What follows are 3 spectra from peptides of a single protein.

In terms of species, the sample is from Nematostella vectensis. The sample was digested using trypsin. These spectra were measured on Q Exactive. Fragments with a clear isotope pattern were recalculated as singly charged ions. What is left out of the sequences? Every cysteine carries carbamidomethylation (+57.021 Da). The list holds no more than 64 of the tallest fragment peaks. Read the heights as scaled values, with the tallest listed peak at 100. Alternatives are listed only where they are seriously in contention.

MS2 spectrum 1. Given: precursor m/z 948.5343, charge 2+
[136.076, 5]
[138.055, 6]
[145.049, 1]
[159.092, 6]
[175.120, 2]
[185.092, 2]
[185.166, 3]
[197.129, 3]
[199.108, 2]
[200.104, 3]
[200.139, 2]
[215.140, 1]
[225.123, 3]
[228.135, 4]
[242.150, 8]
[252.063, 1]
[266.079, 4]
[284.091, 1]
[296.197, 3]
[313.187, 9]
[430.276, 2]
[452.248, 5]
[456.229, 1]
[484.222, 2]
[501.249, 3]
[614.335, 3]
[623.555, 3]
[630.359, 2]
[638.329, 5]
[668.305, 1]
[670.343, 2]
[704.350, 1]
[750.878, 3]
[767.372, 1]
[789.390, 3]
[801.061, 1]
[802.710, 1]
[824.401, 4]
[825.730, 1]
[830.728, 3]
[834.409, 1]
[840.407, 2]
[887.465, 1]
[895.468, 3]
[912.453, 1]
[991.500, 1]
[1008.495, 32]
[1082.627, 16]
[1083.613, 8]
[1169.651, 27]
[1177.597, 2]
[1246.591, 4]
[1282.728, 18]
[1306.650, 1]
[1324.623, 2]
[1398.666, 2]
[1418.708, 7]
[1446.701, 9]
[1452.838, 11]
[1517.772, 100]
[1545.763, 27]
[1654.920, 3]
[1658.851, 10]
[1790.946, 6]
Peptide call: IQAMGLLSPELIAEGVVR, very strong
Peak assignments: 175.120 [y1], 430.276 [y4], 630.359 [y6], 1082.627 [y10], 1169.651 [y11], 1282.728 [y12], 1452.838 [y14], 1654.920 [y16], 242.150 [b2], 313.187 [b3], 501.249 [b5], 614.335 [b6], 225.123 [b2-NH3], 484.222 [b5-NH3]

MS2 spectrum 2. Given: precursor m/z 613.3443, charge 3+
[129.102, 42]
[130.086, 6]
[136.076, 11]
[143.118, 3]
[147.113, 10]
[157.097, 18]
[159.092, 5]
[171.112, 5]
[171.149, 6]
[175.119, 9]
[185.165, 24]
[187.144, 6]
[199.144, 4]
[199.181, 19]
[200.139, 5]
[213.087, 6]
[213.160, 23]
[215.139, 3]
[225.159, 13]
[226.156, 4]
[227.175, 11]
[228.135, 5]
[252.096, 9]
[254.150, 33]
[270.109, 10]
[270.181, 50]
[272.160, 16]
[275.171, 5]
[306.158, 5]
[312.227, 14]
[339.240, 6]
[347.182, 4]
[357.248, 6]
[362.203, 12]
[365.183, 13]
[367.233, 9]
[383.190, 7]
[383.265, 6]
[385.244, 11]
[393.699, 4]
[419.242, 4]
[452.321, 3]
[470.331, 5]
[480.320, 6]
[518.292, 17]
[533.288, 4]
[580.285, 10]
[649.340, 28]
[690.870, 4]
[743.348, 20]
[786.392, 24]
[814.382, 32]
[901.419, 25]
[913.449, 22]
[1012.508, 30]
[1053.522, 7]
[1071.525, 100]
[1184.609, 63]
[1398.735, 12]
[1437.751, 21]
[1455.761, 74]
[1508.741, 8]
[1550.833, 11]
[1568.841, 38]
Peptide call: GVILGTLLGLDHMGVSGAK, very strong
Peak assignments: 147.113 [y1], 275.171 [y3], 362.203 [y4], 518.292 [y6], 786.392 [y8], 393.699 [y8^2+], 901.419 [y9], 1071.525 [y11], 1184.609 [y12], 1398.735 [y14], 1455.761 [y15], 1568.841 [y16], 157.097 [b2], 270.181 [b3], 383.265 [b4], 130.086 [y1-NH3], 200.139 [y2-H2O], 1053.522 [y11-H2O], 690.870 [y14-H2O^2+], 1437.751 [y15-H2O], 1550.833 [y16-H2O], 129.102 [a2], 143.118 [LG-CO internal], 171.112 [LG internal], 185.165 [VI-CO internal], 187.144 [TL-CO internal], 199.181 [IL-CO internal], 213.160 [VI internal], 215.139 [TL internal], 227.175 [IL internal], 254.150 [LGT-H2O internal], 272.160 [LGT internal], 385.244 [ILGT internal]

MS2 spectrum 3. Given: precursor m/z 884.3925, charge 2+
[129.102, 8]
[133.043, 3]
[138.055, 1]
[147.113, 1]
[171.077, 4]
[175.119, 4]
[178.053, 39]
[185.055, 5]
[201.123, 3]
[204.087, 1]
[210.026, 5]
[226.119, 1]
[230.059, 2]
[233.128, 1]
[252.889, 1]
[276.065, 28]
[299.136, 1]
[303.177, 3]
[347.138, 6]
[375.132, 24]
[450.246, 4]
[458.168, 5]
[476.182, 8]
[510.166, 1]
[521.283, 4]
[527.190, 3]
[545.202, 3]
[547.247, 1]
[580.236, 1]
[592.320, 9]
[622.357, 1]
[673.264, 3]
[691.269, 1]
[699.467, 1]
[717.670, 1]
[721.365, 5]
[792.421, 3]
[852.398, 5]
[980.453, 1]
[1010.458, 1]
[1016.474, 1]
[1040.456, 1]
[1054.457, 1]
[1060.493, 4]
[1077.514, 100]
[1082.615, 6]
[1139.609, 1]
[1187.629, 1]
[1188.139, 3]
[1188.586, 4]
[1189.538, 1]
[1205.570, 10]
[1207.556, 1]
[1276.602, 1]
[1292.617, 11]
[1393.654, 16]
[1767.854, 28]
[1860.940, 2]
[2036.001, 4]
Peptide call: CDVTSQPQMEAAFQR, very strong
Peak assignments: 175.119 [y1], 303.177 [y2], 450.246 [y3], 521.283 [y4], 592.320 [y5], 721.365 [y6], 852.398 [y7], 980.453 [y8], 1077.514 [y9], 1205.570 [y10], 1292.617 [y11], 1393.654 [y12], 276.065 [b2], 375.132 [b3], 476.182 [b4], 691.269 [b6], 1060.493 [y9-NH3], 458.168 [b4-H2O], 545.202 [b5-H2O], 673.264 [b6-H2O], 133.043 [a1], 347.138 [a3], 201.123 [VT internal], 226.119 [QP internal]

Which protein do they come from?
15-hydroxyprostaglandin dehydrogenase [NAD(+)] (NEMVEDRAFT_v1g230205, A7SGX6).

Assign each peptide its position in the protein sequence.
CDVTSQPQMEAAFQR (63-77), GVILGTLLGLDHMGVSGAK (117-135), IQAMGLLSPELIAEGVVR (219-236).

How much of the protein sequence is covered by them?
20% coverage, from 52 of 266 residues.